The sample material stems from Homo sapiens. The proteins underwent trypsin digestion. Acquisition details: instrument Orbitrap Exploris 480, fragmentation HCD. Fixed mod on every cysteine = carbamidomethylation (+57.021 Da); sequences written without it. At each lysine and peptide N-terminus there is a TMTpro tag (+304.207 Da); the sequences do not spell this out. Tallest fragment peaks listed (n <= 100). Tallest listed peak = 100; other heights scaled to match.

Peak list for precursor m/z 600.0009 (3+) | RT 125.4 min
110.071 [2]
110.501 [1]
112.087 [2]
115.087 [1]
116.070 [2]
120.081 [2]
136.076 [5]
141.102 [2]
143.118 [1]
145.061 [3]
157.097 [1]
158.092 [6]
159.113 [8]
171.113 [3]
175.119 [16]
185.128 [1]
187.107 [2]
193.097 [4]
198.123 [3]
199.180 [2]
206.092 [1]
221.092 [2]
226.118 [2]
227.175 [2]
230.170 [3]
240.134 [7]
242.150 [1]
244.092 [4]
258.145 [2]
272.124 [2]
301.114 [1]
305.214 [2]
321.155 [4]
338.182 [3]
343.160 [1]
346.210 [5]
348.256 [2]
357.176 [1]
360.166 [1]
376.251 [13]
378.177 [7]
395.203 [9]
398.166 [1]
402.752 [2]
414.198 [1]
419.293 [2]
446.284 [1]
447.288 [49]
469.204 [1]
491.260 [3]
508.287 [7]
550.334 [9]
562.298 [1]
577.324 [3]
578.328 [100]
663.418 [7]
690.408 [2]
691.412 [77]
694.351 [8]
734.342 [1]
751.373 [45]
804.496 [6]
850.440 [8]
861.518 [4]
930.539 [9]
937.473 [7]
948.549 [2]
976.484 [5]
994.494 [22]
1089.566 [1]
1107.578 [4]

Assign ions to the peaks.
175.119 y_1 +R, 338.182 y_2 +Y, 395.203 y_3 +G, 508.287 y_4 +L, 694.351 y_6 +DA, 751.373 y_7 +G, 850.440 y_8 +V, 937.473 y_9 +S, 994.494 y_10 +G, 1107.578 y_11 +L, 376.251 b_1 +A, 447.288 b_2 +A, 578.328 b_3 +M, 691.412 b_4 +L, 804.496 b_5 +L, 861.518 b_6 +G, 948.549 b_7 +S, 158.092 y_1-NH3, 321.155 y_2-NH3, 378.177 y_3-NH3, 491.260 y_4-NH3, 562.298 y_5-NH3, 734.342 y_7-NH3, 976.484 y_10-H2O, 1089.566 y_11-H2O, 930.539 b_7-H2O, 348.256 a_1, 419.293 a_2, 550.334 a_3, 663.418 a_4, 143.118 internal-LG-CO, 145.061 internal-GS, 157.097 internal-VG, 159.113 internal-SV-CO, 171.113 internal-LG, 185.128 internal-AL, 187.107 internal-SV, 193.097 internal-GY-CO, 199.180 internal-LL-CO, 221.092 internal-GY, 227.175 internal-LL, 240.134 internal-LGS-H2O, 242.150 internal-ALG, 244.092 internal-GDA, 258.145 internal-LGS, 272.124 internal-VGD, 343.160 internal-VGDA, 357.176 internal-GDAL, 112.087 immonium R-NH3, 136.076 immonium Y, 305.214 cleaved tag

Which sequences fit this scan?
AAMLLGSVGDALGYR [0.99]

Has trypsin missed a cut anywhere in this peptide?
Missed sites: 0.